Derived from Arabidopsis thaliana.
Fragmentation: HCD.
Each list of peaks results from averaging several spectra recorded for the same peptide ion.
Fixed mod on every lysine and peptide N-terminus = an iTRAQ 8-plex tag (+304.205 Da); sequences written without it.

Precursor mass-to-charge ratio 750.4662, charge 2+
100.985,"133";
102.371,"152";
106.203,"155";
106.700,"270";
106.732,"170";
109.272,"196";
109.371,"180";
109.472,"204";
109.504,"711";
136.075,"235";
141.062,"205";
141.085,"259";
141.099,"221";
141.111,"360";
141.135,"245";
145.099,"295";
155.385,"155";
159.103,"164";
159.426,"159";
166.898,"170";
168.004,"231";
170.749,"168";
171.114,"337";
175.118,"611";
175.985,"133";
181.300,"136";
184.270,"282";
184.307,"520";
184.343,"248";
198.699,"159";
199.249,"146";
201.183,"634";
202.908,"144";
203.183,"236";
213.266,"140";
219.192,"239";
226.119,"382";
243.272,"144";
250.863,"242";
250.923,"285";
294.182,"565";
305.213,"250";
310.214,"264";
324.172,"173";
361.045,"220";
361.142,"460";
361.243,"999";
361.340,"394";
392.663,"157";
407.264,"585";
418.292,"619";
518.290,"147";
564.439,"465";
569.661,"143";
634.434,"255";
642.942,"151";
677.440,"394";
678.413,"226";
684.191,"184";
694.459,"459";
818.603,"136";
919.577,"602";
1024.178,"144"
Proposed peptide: LYPQPPVLIR
ID confidence: almost certain, 99%
Modifications: only the fixed ones | Monoisotopic mass: 1498.9178 Da | Bonds covered: 5 of 9 | Organism: Arabidopsis thaliana | Residues the ladder does not order: P5-I9
Ions assigned:
m/z 136.075: Y immonium
m/z 175.118: y1
m/z 305.213: whole tag
m/z 418.292: b1
m/z 677.440: y6-NH3
m/z 678.413: b3
m/z 694.459: y6
m/z 919.577: y8